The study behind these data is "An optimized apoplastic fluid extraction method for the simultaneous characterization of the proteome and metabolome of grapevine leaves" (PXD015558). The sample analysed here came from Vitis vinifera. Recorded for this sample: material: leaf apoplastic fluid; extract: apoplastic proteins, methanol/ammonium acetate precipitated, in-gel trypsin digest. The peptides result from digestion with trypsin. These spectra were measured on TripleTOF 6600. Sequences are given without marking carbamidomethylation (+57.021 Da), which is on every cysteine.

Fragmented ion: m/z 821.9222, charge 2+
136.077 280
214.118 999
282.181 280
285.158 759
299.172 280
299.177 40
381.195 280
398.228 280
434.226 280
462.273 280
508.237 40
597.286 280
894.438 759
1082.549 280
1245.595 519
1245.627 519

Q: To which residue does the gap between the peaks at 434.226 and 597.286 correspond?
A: It works out to 163.060, which fits tyrosine (Y) (residue mass 163.063).

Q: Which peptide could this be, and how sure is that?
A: VNALYSTPSIYTDAK (prob. 0.99)

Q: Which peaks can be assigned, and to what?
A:
434.226 y(4)
597.286 y(5) +Y
894.438 y(8) +PSI
1082.549 y(10) +ST
1245.595 y(11) +Y
214.118 b(2) +VN
285.158 b(3) +A
398.228 b(4) +L
299.172 internal-NAL
136.077 imm. Y